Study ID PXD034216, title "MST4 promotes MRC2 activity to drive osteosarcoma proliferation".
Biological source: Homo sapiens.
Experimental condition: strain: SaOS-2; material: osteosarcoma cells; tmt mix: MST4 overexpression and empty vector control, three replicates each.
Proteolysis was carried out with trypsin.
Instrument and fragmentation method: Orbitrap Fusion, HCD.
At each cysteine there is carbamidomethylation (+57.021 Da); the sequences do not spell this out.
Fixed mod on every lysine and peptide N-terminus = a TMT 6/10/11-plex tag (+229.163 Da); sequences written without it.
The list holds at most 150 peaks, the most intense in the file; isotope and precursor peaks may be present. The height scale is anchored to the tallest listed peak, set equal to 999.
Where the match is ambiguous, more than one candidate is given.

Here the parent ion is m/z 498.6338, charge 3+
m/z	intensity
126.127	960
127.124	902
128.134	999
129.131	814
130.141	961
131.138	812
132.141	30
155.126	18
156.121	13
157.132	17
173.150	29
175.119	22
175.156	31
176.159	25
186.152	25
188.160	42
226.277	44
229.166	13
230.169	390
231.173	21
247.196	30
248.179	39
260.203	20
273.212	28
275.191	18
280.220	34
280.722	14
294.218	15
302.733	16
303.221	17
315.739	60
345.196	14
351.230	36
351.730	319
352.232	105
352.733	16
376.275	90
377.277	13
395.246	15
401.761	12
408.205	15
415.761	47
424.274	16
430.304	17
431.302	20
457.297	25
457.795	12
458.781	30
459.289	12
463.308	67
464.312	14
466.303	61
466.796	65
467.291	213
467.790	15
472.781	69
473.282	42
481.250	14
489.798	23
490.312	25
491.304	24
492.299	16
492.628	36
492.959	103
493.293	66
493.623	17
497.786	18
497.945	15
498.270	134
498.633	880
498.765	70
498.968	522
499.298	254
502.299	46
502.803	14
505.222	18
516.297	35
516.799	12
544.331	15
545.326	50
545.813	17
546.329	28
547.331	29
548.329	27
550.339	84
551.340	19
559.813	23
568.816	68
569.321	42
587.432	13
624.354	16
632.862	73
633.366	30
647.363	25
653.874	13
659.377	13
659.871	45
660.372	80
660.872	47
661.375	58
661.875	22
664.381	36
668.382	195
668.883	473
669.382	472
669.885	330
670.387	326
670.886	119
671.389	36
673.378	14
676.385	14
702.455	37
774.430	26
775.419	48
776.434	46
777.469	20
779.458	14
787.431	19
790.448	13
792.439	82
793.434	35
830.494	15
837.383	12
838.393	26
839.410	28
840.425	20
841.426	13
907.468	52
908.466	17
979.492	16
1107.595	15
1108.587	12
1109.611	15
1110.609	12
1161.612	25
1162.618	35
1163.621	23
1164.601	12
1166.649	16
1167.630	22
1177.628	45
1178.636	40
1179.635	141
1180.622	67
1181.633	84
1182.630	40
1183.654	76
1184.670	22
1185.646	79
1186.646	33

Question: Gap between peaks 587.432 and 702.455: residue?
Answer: Between the peaks lies a gap of 115.023, matching asparagine (N) with deamidation, for which the residue mass is 115.027.

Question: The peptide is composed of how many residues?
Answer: Length: 7 residues.

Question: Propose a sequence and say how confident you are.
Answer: KN(deam)QNSSK 99%

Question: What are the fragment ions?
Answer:
* 128.134 = reporter
* 130.141 = reporter
* 126.127 = reporter
* 127.124 = reporter
* 498.633 = prec^3+
* 129.131 = reporter
* 131.138 = reporter
* 498.968 = prec^3+ 13C
* 230.169 = cleaved tag
* 351.730 = b2^2+
* 499.298 = prec^3+ 13C2
* 352.232 = b2^2+ 13C
* 492.959 = prec-NH3^3+
* 376.275 = y1
* 550.339 = y3
* 792.439 = y5
* 472.781 = b4^2+
* 463.308 = y2
* 493.293 = prec-NH3^3+ 13C
* 907.468 = y6
* 775.419 = y5-NH3
* 415.761 = b3^2+
* 473.282 = b4^2+ 13C
* 702.455 = b2
* 664.381 = y4
* 492.628 = prec-H2O^3+
* 516.297 = b5^2+
* 132.141 = reporter 13C
* 774.430 = y5-H2O
* 559.813 = b6^2+
* 231.173 = cleaved tag 13C
* 551.340 = y3 13C
* 493.623 = prec-NH3^3+ 13C2
* 908.466 = y6 13C
* 352.733 = b2^2+ 13C2
* 294.218 = b1^2+
* 464.312 = y2 13C
* 377.277 = y1 13C
* 587.432 = b1
* 516.799 = b5^2+ 13C

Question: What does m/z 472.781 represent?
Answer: mz=472.781; ion=b4^2+; description=the first 4 residues (KNQN), charge 2+

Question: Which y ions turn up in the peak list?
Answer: y1, y2, y3, y4, y5 and y6.